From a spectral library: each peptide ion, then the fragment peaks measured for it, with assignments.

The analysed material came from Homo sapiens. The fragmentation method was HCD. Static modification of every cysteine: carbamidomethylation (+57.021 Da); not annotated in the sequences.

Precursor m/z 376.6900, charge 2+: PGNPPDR
122.081:4|127.087:10 = a2|134.045:1|134.994:1|145.017:1|149.023:2|155.081:41 = b2|163.028:8
175.119:22 = y1|181.038:1|191.023:2|194.103:1|213.079:1|213.992:4|215.138:2|220.049:1
224.103:1|231.090:2|232.004:2|241.129:7 = a3|241.998:1|242.630:12 = y4++|255.127:11|256.003:8
269.124:39 = b3|273.030:2|273.138:29|274.014:9|282.624:16|284.009:50|285.008:1|287.009:2
288.007:2|289.005:2|290.005:4|290.145:2 = y2|291.146:7|299.650:2 = y5++|301.132:39|310.138:2 = internal PPD
313.025:24|317.104:1|318.122:2|319.143:70|327.166:2|334.974:2|336.133:13|343.001:1
358.069:8|359.065:2|360.065:9|366.177:2 = b4|368.176:9 = precursor-NH3++|370.173:2 = y3-NH3|387.199:20 = y3|424.220:4
447.682:1|466.240:10 = y4-H2O|467.227:9 = y4-NH3|484.252:100 = y4|485.191:1|581.270:5 = y5-NH3|598.294:38 = y5|638.288:2 = y6-NH3
655.315:88 = y6|666.285:16
Conf.: 0.99

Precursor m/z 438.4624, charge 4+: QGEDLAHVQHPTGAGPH
110.072:99 = Imm-H|130.050:7|141.066:21 = internal TG-H2O|156.077:46 = y1|159.077:6 = internal TG|169.061:28 = b2-NH3|171.113:13 = internal PT-CO|187.071:5 = internal GE
199.108:10 = internal PT|201.123:8 = internal DL-CO|209.104:12 = internal AH|209.139:6 = internal HV-CO|221.103:7|229.118:5 = internal DL|235.119:12 = y2-H2O|237.134:9 = internal HV
249.098:7|253.129:19 = y2|297.119:5 = b3-H2O|298.102:10 = b3-NH3|302.098:7 = internal GED|308.172:6 = internal AHV|309.653:10 = y7-H2O++|310.152:22 = y3
318.659:100 = y7++|323.135:5|347.181:7|357.176:7|365.192:14 = internal HVQ|367.167:12 = b7-H2O++|373.852:15|378.184:6 = y8-H2O++
379.856:21 = y11+++|381.188:11 = y4|384.188:5 = internal PTGAG|387.187:13 = y8++|393.188:9 = internal HPTG|395.119:12|397.531:9|403.535:22 = y12+++
412.146:24 = b4-H2O|413.130:15 = b4-NH3|416.701:6 = b8-H2O++|425.206:5|429.456:19|429.705:12|433.959:19 = precursor-H2O++++|434.207:9 = precursor-NH3++++
435.225:6|436.229:7 = internal AHVQ|441.230:16 = y13+++|442.213:7 = y9-H2O++|442.708:6 = y9-NH3++|473.570:9|474.247:5|479.573:21 = y14+++
480.242:9|480.731:14 = b9-H2O++|491.747:7 = y10-H2O++|494.234:11|500.752:19 = y10++|510.579:10|516.584:23|521.248:10 = y6-H2O
525.230:15 = b5-H2O|526.215:5 = b5-NH3|529.586:5|535.265:16|535.591:6|535.758:11|539.257:59 = y6|541.593:9 = y16+++
542.263:5|549.246:32|549.756:7 = b10-NH3++|560.272:6 = y11-H2O++|569.281:29 = y11++|573.288:9|596.266:19 = b6-H2O|604.800:15 = y12++
618.301:12 = y7-H2O|636.309:53 = y7|648.308:6 = b12-H2O++|686.380:5|718.851:5 = y14++|733.326:10 = b7-H2O|734.310:9 = b7-NH3|741.349:7 = b15-NH3++
755.355:5 = y8-H2O|773.376:9 = y8|775.372:6|801.399:5|832.399:10 = b8-H2O|833.382:8 = b8-NH3|850.405:6 = b8|884.405:9 = y9-NH3
885.424:6|912.429:5|960.453:20 = b9-H2O|961.445:17 = b9-NH3
Conf.: 0.99